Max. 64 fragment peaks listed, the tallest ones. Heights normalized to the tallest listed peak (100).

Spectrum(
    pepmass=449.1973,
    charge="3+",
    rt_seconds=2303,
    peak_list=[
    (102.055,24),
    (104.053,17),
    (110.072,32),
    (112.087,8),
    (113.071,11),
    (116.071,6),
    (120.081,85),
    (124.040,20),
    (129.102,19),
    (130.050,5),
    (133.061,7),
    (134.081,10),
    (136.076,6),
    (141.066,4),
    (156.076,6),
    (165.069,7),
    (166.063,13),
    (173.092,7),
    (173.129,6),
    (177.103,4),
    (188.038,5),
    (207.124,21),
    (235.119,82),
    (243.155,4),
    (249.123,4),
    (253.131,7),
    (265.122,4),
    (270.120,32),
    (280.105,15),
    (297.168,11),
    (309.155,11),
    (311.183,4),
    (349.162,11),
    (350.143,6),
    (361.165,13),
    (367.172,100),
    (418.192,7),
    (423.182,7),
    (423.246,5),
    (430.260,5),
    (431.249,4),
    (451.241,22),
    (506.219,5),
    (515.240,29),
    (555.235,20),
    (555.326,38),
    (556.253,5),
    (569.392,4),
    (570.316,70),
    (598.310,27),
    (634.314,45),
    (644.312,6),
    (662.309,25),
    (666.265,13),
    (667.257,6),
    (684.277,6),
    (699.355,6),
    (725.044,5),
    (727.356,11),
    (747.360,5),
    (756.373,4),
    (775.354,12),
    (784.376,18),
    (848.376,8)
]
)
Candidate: GM[Oxidation]RPGFEGMPHN
ID confidence: 99%
Other contenders: n/a
Modified residues: oxidation on M2; Calculated mass: 1344.5703 Da; Precursor error: -0.2 ppm; Intensity explained: 57%; Observed mass: 1344.570 Da; Residues whose order the peaks leave open: G1-R3, P4-G5
Interpreted peaks: y3 = 367.172 | F immonium = 120.081 | a6 = 634.314 | H immonium = 110.072 | y2 = 270.120 | b5 = 515.240 | b6-CH4SO = 598.310 | b6 = 662.309 | E immonium = 102.055 | b5-CH4SO = 451.241 | y5 = 555.235 | b8-CH4SO = 784.376 | M immonium = 104.053 | b3 = 361.165 | y6-H2O = 666.265 | b3-CH4SO = 297.168 | b7-CH4SO = 727.356 | y3-H2O = 349.162 | b8 = 848.376 | R-NH3 immonium = 112.087 | internal GMPH = 423.182 | y1 = 133.061 | y6 = 684.277 | y3-NH3 = 350.143 | y6-NH3 = 667.257 | b2-CH4SO = 141.066 | internal RPG = 311.183

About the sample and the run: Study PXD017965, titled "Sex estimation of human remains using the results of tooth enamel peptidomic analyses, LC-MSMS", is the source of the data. The analysed material came from Homo sapiens. The sample: material: tooth enamel (archaeological remains). Prep note: protease digestion skipped. Instrument | Q Exactive.